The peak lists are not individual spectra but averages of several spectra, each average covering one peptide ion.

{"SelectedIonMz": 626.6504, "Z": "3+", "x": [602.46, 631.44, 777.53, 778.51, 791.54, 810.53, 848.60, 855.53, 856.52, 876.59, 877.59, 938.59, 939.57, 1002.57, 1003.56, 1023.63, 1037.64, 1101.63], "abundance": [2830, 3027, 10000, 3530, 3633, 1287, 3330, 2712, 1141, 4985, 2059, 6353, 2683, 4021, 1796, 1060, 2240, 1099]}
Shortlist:
1. RAPSAFFVFM[Oxidation]EEFRK (0.60)
Fragment annotation: {"y6": 855.53, "y7": 1002.57, "y8": 1101.63, "b8": 876.59, "b9": 1023.63, "a6": 602.46, "b7 or y12++": 777.53, "y6 M+1": 856.52, "b8 M+1": 877.59, "y7 M+1": 1003.56}

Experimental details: Biological source: Zea mays. These are HCD spectra. Expect fragment mass errors of up to 0.5 m/z.